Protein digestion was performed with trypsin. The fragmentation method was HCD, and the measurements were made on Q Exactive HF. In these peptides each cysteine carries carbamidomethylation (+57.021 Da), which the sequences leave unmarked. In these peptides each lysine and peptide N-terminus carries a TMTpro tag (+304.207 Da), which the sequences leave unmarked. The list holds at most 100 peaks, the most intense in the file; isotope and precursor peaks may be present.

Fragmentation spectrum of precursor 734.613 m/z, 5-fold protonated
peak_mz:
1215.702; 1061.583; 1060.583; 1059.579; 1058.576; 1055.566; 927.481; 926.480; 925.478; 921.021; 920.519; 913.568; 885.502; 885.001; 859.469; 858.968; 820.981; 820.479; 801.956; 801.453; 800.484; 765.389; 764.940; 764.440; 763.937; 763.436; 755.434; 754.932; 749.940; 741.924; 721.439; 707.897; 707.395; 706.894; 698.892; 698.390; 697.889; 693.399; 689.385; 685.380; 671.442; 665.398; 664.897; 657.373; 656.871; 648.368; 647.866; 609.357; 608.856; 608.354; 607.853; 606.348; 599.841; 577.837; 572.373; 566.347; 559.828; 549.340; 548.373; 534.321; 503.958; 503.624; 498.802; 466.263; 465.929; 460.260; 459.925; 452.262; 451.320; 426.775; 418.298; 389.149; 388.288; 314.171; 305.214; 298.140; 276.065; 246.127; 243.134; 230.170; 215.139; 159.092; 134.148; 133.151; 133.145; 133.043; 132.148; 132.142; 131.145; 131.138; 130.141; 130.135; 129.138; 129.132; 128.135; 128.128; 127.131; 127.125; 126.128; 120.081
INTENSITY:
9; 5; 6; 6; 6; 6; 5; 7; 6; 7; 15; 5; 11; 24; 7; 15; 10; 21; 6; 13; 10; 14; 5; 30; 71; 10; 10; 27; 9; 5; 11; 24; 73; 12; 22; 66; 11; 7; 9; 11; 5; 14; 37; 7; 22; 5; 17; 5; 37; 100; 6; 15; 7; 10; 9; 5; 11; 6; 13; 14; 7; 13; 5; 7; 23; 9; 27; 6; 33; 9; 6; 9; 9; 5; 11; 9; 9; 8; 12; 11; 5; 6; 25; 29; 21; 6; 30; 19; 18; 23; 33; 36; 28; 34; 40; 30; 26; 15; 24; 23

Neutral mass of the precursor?
3668.029 Da [(m/z − 1.00728) × 5].

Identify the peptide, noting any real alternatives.
KDGSASGTTLLEALDCILPPTRPTDK
Estimated confidence: 99%

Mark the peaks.
| m/z | ion |
|---|---|
| 608.35 | y8 2+ |
| 707.40 | b9 2+ |
| 763.94 | b10 2+ |
| 698.39 | b9-H2O 2+ |
| 128.14 | tag reporter |
| 608.86 | y8 2+ M+1 |
| 664.90 | y9 2+ |
| 130.14 | tag reporter |
| 129.13 | tag reporter |
| 130.14 | tag reporter |
| 451.32 | y1 |
| 128.13 | tag reporter |
| 764.44 | b10 2+ M+1 |
| 132.15 | tag reporter |
| 133.15 | tag reporter |
| 129.14 | tag reporter |
| 754.93 | b10-H2O 2+ |
| 127.13 | tag reporter |
| 134.15 | tag reporter |
| 126.13 | tag reporter |
| 885.00 | b12 2+ |
| 707.90 | b9 2+ M+1 |
| 131.14 | tag reporter |
| 656.87 | b8 2+ |
| 698.89 | b9-H2O 2+ M+1 |
| 133.15 | tag reporter |
| 820.48 | b11 2+ |
| 132.14 | tag reporter |
| 131.15 | tag reporter |
| 647.87 | b8-H2O 2+ |
| 127.13 | tag reporter |
| 606.35 | b7 2+ |
| 858.97 | y12 2+ |
| 920.52 | b13 2+ |
| 534.32 | b5 2+ |
| 665.40 | y9 2+ M+1 |
| 801.45 | y11 2+ |
| 243.13 | int LE |
| 559.83 | y7 2+ |
| 885.50 | b12 2+ M+1 |
| 305.21 | intact tag |
| 721.44 | y10 2+ |
| 577.84 | b6 2+ |
| 820.98 | b11 2+ M+1 |
| 755.43 | b10-H2O 2+ M+1 |
| 276.07 | int DC |
| 426.78 | b2 2+ |
| 1215.70 | y8 |
| 389.15 | int LDC |
| 859.47 | y12 2+ M+1 |
| 599.84 | y8-NH3 2+ |
| 657.37 | b8 2+ M+1 |
| 921.02 | b13 2+ M+1 |
| 133.04 | Imm-C(cam) |
| 801.96 | y11 2+ M+1 |
| 452.26 | y5-NH3 2+ |
| 498.80 | b4 2+ |
| 566.35 | y2 |
| 609.36 | y8 2+ M+2 |
| 764.94 | b10 2+ M+2 |
| 314.17 | int LEA |
| 215.14 | int TL |
| 648.37 | b8-H2O 2+ M+1 |

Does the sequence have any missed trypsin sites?
Cleavage did not occur after K1; the total is 1.

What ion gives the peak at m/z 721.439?
Ion: y10 2+. m/z: 721.439. Corresponds to the last 10 residues (ILPPTRPTDK), charge 2+.